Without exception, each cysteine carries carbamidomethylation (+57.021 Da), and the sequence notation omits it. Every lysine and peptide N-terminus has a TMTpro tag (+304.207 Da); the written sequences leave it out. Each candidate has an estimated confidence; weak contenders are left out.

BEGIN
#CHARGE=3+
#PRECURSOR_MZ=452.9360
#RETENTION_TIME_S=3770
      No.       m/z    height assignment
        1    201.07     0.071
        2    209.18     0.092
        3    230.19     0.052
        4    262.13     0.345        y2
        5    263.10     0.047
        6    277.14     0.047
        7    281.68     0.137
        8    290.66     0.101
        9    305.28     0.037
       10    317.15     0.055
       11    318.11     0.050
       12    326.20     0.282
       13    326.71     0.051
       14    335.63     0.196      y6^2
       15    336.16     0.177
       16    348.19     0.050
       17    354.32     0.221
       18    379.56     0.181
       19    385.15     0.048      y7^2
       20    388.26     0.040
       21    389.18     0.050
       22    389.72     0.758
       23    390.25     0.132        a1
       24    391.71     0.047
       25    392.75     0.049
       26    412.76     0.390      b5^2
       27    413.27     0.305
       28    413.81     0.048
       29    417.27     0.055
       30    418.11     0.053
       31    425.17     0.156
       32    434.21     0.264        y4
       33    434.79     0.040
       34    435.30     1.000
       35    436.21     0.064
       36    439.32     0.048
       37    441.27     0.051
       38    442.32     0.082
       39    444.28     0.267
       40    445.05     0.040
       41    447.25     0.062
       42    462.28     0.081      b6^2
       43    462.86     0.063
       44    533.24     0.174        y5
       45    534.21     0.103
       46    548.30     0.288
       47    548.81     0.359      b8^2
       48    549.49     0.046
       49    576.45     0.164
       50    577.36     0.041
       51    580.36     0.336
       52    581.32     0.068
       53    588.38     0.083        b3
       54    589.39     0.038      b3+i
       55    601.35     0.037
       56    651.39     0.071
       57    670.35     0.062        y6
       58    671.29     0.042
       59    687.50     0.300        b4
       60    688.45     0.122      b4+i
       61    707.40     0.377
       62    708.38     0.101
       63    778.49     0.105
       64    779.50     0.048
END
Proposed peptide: LGLVHVGDSR
Confidence in the match: secure, 99%
Also possible: none in contention
Elemental formula: C53[13C]7H102N16[15N]2O17; Precursor error: +1.2 ppm; Matched intensity: 28%; Bonds covered: 5 of 9; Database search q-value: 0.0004

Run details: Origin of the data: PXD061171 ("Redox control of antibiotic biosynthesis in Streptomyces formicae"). The sample is from Streptomyces formicae. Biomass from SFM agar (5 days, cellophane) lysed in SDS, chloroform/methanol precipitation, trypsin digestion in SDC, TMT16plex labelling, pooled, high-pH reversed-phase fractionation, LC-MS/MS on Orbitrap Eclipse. Experimental condition: material: whole-cell biomass; medium: SFM agar; time: 5 days growth. Enzyme used for proteolysis: trypsin. Peptides were fragmented with CID and the spectra were recorded on Orbitrap Eclipse. MS2 resolution: low (0.5 m/z tolerance).